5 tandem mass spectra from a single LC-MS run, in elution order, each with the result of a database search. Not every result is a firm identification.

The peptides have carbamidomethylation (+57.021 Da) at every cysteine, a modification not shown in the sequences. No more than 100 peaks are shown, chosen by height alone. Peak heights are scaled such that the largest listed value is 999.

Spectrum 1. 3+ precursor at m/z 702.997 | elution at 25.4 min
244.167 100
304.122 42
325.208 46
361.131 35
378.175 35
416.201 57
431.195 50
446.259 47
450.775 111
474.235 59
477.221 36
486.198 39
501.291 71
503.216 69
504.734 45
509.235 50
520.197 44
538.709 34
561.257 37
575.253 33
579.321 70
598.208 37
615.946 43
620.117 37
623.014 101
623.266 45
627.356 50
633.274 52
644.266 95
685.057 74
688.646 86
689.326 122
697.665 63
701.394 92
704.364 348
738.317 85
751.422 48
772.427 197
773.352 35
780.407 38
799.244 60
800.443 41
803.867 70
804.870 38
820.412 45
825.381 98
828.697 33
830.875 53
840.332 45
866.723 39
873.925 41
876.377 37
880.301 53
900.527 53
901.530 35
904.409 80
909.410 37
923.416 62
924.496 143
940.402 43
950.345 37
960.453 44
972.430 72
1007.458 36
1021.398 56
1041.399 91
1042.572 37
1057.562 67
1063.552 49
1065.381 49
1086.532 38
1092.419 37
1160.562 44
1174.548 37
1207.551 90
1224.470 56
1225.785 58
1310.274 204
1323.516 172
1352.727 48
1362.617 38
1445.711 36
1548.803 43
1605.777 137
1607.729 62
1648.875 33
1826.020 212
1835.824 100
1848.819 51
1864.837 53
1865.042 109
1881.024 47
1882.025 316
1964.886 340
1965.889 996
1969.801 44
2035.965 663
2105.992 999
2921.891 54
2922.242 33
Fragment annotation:
244.167,y2 +PK
701.394,y6
772.427,y7 +A
900.527,y8 +K
450.775,y8^2
579.321,y11^2 +AAD
1445.711,y13 +CQ
1605.777,y14 +C
909.410,y16^2 +T[-18.0106]E
1964.886,y17 +F
2035.965,y18 +A
950.345,b8
1021.398,b9 +A
1092.419,b10 +A
923.416,b17-18^2
972.430,b18-17^2
901.530,y8 isotope
Peptide matches:
1) AAFT[-18.0106]ECCQAADKAACLLPK | 0.55
2) AAFTE[-18.0106]CCQAADKAACLLPK | 0.35
Protein: Albumin (ALB, P02768)

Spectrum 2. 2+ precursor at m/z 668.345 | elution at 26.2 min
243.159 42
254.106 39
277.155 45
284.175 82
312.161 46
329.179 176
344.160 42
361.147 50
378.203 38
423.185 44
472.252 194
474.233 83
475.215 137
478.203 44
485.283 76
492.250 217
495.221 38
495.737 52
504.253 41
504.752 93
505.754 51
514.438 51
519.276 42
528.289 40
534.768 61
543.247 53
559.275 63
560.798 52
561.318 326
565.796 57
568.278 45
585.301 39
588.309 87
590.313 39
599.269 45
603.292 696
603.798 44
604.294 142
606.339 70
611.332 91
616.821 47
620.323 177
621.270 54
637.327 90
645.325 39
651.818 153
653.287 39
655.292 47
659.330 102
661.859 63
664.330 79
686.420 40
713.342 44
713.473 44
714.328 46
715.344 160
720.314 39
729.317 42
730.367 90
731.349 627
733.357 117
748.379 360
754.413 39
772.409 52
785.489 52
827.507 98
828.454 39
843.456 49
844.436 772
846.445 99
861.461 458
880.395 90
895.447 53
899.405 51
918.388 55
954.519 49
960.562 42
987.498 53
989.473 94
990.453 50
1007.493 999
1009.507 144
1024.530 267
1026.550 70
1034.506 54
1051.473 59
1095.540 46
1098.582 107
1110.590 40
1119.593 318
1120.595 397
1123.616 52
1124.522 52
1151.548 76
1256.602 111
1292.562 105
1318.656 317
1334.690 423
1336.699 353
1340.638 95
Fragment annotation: no ion series assigned
Peptide matches: unknown

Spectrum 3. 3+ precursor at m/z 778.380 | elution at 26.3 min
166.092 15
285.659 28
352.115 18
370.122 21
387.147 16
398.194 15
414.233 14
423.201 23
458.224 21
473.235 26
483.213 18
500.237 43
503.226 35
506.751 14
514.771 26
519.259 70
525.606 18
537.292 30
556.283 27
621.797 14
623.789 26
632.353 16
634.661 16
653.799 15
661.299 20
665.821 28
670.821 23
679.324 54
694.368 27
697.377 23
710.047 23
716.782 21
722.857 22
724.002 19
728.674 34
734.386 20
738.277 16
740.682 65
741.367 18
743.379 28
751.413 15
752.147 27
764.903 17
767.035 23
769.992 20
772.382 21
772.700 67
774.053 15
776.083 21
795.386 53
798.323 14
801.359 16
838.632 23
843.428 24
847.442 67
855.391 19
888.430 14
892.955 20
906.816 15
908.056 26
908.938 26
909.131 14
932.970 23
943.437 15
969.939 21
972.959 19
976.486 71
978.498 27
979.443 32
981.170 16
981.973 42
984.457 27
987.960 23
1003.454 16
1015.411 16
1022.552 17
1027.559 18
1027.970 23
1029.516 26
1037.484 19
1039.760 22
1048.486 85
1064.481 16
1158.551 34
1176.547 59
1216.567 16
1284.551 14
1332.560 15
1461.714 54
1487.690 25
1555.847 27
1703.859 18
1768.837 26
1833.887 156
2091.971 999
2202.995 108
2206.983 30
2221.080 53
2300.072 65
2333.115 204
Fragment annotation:
519.259,y4
632.353,y5 +L
847.442,y7 +NT
976.486,y8 +E
1176.547,y10 +EA
1461.714,y12 +RE
795.386,y13^2 +Q
1833.887,y15 +ML
981.973,y16^2 +E
2091.971,y17 +E
740.682,y18^3 +Q
500.237,b4
514.771,b8^2
679.324,b11^2 +EEA
1029.516,y9-18
1158.551,y10-18
843.428,y14-17^2
908.938,y15-17^2
972.959,y16-18^2
1037.484,y17-18^2
2202.995,y18-17
483.213,b4-17
855.391,b7-17
670.821,b11-17^2
772.382,prec-18^3
772.700,prec-17^3
2333.115,prec
458.224,internal ENTL
Peptide matches:
1) LQEEMLQREEAENTLQS[-18.0106]FR | 0.80

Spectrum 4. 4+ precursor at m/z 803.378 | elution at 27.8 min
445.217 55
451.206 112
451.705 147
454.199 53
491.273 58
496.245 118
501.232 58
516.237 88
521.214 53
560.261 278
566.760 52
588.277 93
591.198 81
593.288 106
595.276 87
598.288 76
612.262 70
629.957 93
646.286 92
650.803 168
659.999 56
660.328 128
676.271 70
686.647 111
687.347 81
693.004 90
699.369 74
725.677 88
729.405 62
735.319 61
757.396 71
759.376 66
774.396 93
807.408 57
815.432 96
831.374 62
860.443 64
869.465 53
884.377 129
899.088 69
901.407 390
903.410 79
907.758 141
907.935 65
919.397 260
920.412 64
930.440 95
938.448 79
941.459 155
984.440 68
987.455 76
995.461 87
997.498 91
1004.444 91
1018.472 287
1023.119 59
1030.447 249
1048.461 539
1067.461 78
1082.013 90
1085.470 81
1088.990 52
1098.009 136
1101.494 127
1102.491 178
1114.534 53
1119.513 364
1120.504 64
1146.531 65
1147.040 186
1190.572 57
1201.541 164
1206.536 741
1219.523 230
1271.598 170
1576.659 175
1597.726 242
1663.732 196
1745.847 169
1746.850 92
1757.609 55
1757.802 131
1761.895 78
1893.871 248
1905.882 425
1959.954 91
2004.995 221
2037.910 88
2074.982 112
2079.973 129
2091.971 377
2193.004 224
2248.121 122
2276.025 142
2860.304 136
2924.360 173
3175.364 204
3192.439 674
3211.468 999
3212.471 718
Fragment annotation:
491.273,y4
588.277,y5 +D[-18.0106]
1048.461,y9
1119.513,y10 +A
560.261,y10^2
1206.536,y11 +S
2193.004,y20
646.286,b5
919.397,b7 +WS
1018.472,b8 +V
566.760,b9^2 +N
1219.523,b10 +S
1745.847,b15
1905.882,b16 +C
2091.971,b18 +VS
1082.013,b19^2 +A
1146.531,b20^2 +E
901.407,y8-18
451.705,y8-17^2
1030.447,y9-18
1101.494,y10-18
1102.491,y10-17
1576.659,y14-18
987.455,y18-18^2
451.206,b7-18^2
501.232,b8-17^2
1201.541,b10-18
650.803,b11-18^2
2074.982,b18-17
1746.850,b15 isotope
Peptide matches:
1) LKCDEWSVNSVGKIECVSAETTED[-18.0106]CIAK | 0.20
2) LKCDEWSVNSVGKIECVSAET[-18.0106]TEDCIAK | 0.05
3) LKCDEWSVNSVGKIECVSAETT[-18.0106]EDCIAK | 0.05

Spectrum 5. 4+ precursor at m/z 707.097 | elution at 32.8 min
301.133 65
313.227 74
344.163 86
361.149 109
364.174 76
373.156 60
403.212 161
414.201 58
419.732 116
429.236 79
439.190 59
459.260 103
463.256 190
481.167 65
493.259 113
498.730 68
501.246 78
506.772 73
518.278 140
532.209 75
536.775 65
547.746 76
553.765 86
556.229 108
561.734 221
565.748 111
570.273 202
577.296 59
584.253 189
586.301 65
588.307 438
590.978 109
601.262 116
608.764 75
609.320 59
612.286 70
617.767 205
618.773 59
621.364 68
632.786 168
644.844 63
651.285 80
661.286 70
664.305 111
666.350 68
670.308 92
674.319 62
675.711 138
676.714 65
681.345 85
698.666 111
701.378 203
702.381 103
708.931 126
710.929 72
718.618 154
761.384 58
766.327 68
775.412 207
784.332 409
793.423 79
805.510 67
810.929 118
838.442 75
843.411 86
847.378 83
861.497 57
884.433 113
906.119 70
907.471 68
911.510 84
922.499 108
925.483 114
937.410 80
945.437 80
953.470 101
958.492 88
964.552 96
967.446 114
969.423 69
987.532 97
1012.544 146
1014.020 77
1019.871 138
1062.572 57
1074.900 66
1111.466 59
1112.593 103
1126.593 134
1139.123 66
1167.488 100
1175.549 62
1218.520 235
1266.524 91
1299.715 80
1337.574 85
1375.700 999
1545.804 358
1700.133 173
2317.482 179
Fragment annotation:
588.307,y5
838.442,y7 +HI
419.732,y7^2
925.483,y8 +S
463.256,y8^2
506.772,y9^2 +S
644.844,y11^2 +YL
1375.700,y12 +S
1545.804,y14 +GL
681.345,y19^3
301.133,b2 +NW
784.332,b6
1167.488,b10
584.253,b10^2
1337.574,b12 +LG
884.433,b24^3
907.471,y8-18
766.327,b6-18
429.236,a3
414.201,internal ANVE
Peptide matches:
1) NWRDPDQT[-18.0106]DGLGLSYLSSHIANVER | 0.45
2) NWRDPDQTD[-18.0106]GLGLSYLSSHIANVER | 0.30
3) NWRD[-18.0106]PDQTDGLGLSYLSSHIANVER | 0.05
4) NWRDPD[-18.0106]QTDGLGLSYLSSHIANVER | 0.05
Protein: Gelsolin (GSN, P06396)

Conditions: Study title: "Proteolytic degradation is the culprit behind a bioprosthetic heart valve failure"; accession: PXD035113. The sample derives from Homo sapiens. Digested with trypsin. Data acquired on maXis.